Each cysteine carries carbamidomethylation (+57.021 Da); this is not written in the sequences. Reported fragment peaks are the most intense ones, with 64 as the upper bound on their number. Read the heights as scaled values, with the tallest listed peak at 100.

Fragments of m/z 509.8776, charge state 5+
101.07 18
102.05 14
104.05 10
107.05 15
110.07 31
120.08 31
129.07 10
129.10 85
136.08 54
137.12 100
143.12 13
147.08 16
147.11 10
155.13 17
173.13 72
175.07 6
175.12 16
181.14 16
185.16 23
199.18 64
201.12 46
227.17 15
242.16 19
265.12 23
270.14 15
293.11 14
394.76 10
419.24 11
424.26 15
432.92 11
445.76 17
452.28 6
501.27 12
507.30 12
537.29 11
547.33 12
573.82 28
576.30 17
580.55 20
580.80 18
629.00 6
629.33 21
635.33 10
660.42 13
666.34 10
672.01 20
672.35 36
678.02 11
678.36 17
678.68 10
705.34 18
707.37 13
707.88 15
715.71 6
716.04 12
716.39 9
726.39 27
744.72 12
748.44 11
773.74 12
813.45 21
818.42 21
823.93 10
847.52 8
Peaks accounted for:
y1: 175.12
y3: 419.24
y4: 547.33
y5: 660.42
y6^2: 394.76
y7^2: 452.28
y10^2: 573.82
y14^2: 823.93
y17^3: 678.02
y18^3: 715.71
y19^3: 744.72
y20^3: 773.74
b2: 227.17
b17^3: 629.33
a2: 199.18
immonium Q: 101.07
immonium E: 102.05
immonium M: 104.05
y17^3 13C: 678.36
y18^3 13C: 716.04
Rank 1: IISSIEQKEENKGGEDKLKMIR
Confidence: almost certain
Alternatives: none found
Theoretical neutral mass: 2544.3581 Da
Precursor error: -2.6 ppm
Matched intensity: 24%
Cleavages seen: 12 of 21
Organism: Homo sapiens
Precursor neutral mass: 2544.352 Da

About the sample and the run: organism=Homo sapiens. The sample was digested using trypsin. Fragmentation by HCD.